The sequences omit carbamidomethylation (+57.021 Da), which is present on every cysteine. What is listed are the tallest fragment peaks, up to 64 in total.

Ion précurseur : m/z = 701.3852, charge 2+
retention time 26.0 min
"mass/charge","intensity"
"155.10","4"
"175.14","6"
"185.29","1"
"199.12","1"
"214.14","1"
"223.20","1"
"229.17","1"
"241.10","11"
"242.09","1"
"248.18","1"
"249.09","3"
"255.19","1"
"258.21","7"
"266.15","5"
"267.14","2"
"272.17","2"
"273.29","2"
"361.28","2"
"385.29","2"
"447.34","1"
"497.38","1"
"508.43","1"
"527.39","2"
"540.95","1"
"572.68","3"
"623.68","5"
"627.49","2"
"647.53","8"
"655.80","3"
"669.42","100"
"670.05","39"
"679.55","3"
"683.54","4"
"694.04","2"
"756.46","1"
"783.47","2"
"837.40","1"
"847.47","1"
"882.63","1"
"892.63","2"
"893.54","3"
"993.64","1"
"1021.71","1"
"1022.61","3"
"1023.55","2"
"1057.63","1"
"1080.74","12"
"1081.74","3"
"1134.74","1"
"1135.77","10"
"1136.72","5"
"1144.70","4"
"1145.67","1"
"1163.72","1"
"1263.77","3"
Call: TRPTVGAM(+15.99)AVGVAR
Chance of being right: 90%
Runners-up: -
Calculated monoisotopic mass: 1400.7558 Da | Backbone bonds with an ion: 3 of 13 | Species: Mycolicibacterium smegmatis | Neutral mass: 1400.756 Da
Peak assignments: 175.14 = y1, 241.10 = b2-NH3, 258.21 = b2, 683.54 = b7, 1144.70 = y12, 1145.67 = y12 M+1

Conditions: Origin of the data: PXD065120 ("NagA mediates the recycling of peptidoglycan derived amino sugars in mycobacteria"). Sample source (organism): Mycolicibacterium smegmatis. Experimental condition: material: whole cells; medium: Middlebrook 7H9; time: mid-exponential phase (OD600 0.8); genotype: wild type. Enzymatic digestion was performed using trypsin. MS/MS acquired on Orbitrap Fusion. The fragment scans are low resolution (about ±0.5 m/z).